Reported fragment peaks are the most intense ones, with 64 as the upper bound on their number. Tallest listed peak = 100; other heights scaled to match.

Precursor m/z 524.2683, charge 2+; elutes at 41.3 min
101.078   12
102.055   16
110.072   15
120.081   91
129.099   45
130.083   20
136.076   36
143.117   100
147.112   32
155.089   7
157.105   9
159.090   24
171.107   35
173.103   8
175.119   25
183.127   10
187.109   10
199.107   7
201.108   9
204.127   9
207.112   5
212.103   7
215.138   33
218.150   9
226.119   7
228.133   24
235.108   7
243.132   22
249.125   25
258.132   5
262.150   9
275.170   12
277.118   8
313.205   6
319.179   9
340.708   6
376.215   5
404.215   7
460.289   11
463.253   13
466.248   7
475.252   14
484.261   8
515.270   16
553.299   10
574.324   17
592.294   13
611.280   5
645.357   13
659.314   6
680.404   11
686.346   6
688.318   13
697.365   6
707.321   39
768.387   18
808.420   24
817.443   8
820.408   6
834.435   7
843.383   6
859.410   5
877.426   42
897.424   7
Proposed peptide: GLGLDESGTAK
Posterior probability: 99%
Runners-up: none close
Mods: none; Matched intensity: 30%; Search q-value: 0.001; Precursor neutral mass: 1046.522 Da
Marked peaks: y1 147.112; y2 218.150; y4 376.215; y5 463.253; y6 592.294; y7 707.321; y8 820.408; y9 877.426; b3 228.133; y9-H2O 859.410; a2 143.117; parent-H2O^2 515.270; Imm-E 102.055

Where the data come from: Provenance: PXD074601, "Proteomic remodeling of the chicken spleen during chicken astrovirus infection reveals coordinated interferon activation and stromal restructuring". The sample is from Gallus gallus. Spleen homogenized in SDS buffer, FASP digestion with trypsin/LysC after TCEP reduction and MMTS alkylation; nanoAcquity UPLC RP-18 160 min gradient, Q Exactive, data-dependent top-12 MS/MS, label-free quantification. Conditions of this sample: strain: specific-pathogen-free White Leghorn; material: spleen; time: 4 days post-infection. For digestion, trypsin was used. Instrument | Q Exactive.